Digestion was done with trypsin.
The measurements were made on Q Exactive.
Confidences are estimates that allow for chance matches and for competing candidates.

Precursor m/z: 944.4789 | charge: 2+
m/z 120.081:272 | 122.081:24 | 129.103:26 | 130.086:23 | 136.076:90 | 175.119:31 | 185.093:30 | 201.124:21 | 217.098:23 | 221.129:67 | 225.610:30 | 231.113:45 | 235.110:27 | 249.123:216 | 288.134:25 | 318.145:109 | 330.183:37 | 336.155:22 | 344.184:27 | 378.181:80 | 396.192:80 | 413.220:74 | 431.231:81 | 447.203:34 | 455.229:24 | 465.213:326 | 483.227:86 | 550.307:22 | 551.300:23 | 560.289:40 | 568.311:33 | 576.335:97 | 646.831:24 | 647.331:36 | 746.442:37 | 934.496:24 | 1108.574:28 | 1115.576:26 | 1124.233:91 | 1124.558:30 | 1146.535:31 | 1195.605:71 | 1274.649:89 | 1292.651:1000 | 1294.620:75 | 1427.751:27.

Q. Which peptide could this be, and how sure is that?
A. FTFSIPSSSGMGITATGVK
Confidence: confident, 99%

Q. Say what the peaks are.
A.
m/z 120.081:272 Imm-F | 122.081:24 unassigned | 129.103:26 y1-18 | 130.086:23 y1-17 | 136.076:90 unassigned | 175.119:31 unassigned | 185.093:30 internal-PS | 201.124:21 internal-SI | 217.098:23 internal-FS-18 | 221.129:67 a2 | 225.610:30 unassigned | 231.113:45 b2-18 | 235.110:27 internal-FS | 249.123:216 b2 | 288.134:25 unassigned | 318.145:109 internal-TFS-18 | 330.183:37 unassigned | 336.155:22 internal-TFS | 344.184:27 unassigned | 378.181:80 b3-18 | 396.192:80 b3 | 413.220:74 unassigned | 431.231:81 unassigned | 447.203:34 unassigned | 455.229:24 a4 | 465.213:326 b4-18 | 483.227:86 b4 | 550.307:22 unassigned | 551.300:23 unassigned | 560.289:40 unassigned | 568.311:33 unassigned | 576.335:97 y6 | 646.831:24 y14^2 | 647.331:36 y14^2+i | 746.442:37 y8 | 934.496:24 y10 | 1108.574:28 y12 | 1115.576:26 unassigned | 1124.233:91 unassigned | 1124.558:30 unassigned | 1146.535:31 unassigned | 1195.605:71 y13 | 1274.649:89 y14-18 | 1292.651:1000 y14 | 1294.620:75 b13-18 | 1427.751:27 unassigned.

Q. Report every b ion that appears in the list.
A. b2, b3 and b4.

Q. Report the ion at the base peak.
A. The ion at m/z 1292.651 is y14, corresponding to the last 14 residues (PSSSGMGITATGVK), charge 1+.

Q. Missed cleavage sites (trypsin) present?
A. Zero missed sites.